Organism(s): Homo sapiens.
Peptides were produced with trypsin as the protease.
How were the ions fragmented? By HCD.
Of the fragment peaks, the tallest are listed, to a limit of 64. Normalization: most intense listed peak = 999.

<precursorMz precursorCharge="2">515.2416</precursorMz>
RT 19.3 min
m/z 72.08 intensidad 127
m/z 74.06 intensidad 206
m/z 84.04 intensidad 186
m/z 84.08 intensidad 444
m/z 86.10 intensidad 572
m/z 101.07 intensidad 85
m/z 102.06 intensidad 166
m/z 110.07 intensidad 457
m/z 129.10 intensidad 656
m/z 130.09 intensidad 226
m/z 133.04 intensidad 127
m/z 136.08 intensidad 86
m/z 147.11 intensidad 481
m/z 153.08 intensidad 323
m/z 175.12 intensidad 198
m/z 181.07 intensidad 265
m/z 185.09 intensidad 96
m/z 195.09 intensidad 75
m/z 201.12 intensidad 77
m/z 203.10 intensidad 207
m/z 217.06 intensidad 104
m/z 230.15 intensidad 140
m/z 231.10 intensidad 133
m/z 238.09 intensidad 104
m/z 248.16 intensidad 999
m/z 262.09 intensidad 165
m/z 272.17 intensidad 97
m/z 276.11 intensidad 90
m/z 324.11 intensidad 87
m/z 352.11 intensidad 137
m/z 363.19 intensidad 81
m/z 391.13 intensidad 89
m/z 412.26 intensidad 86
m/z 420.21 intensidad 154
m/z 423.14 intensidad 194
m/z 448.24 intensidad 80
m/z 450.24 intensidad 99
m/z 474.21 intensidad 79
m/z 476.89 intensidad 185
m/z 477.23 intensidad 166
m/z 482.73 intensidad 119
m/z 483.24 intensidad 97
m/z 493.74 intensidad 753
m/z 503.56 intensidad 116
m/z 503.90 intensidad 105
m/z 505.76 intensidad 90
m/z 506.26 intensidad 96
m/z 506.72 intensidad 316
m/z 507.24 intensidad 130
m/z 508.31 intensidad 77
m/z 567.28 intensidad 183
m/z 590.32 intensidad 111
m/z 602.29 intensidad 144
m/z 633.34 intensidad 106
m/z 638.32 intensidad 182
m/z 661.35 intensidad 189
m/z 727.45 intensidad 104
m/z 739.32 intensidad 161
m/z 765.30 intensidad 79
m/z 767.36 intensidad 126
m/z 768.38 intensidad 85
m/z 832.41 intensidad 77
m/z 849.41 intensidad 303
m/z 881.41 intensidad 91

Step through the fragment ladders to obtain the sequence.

The 2+ precursor ion, m/z 515.2416, has neutral mass 1028.469 Da.

Beginning at water plus a proton (19.018), read the y ions from the C-terminus:
y1 147.11: +128.09 = K
y2 248.16: +101.05 = T
y3 363.19: +115.03 = D
y4 477.23: +114.04 = N
y5 590.32: +113.09 = L/I
y6 661.35: +71.03 = A
y8 849.41: +188.06 = possibly G + M, or S + T (order not shown)
Taking the last y ion from MH+ leaves 180.07 = H with the terminal +43.01

b series read N-terminus first; origin at a proton (1.007):
b1 181.07: +180.06 = H with the terminal +43.01
b2 238.09: +57.02 = G

b 238.09 plus y 661.35 differs from the neutral mass plus two protons by 131.04 = M

The peptide comes out as (carb)-HGMALNDTK, calculated mass 1028.471 Da. Telling L from I takes more than these masses.

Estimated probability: 99%
Peaks accounted for: y1 (147.11) | y2 (248.16) | y3 (363.19) | y4 (477.23) | y5 (590.32) | y6 (661.35) | y8 (849.41) | b1 (181.07) | b2 (238.09) | y1-H2O (129.10) | y1-NH3 (130.09) | y2-H2O (230.15) | b7-NH3 (765.30) | a1 (153.08) | p-NH3++ (506.72) | imm(T) (74.06) | imm(K-NH3) (84.08) | imm(L/I) (86.10) | imm(H) (110.07)